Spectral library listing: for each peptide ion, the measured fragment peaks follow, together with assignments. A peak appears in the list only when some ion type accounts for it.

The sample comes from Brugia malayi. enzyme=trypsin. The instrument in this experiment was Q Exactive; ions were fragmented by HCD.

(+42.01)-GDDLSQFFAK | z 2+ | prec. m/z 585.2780
100.04	36	b1+
101.07	15	imm Q
120.08	100	imm F
129.10	29	y1-H2O+
130.09	33	y1-NH3+
147.11	49	y1+
200.14	11	y2-H2O+
201.12	30	y2-NH3+
203.07	17	DD-CO internal
215.07	64	b2+
216.10	63	SQ internal
218.15	44	y2+
231.06	41	DD internal
267.15	19	FF-CO internal
295.14	13	FF internal
302.10	17	a3+
330.09	58	b3+
363.16	26	SQF internal
365.22	34	y3+
415.18	12	a4+
423.20	5	QFF internal
443.17	17	b4+
510.23	5	SQFF internal
512.20	8	b5-H2O+
512.29	25	y4+
623.32	6	y5-NH3+
640.34	14	y5+
727.37	89	y6+
840.46	19	y7+
Match probability: 0.99

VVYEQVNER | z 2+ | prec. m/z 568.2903
101.07	14	imm Q
102.05	6	imm E
112.09	5	imm R-NH3
136.08	100	imm Y
158.09	8	y1-NH3+
171.15	85	a2+
175.12	28	y1+
199.14	30	b2+
304.16	4	y2+
401.18	9	y3-NH3+
418.20	14	y3+
421.17	9	YEQ internal
469.22	13	y7++
517.27	16	y4+
627.32	5	y5-H2O+
628.30	8	y5-NH3+
645.33	37	y5+
756.36	5	y6-H2O+
774.37	31	y6+
937.43	82	y7+
1036.50	5	y8+
Match probability: 0.99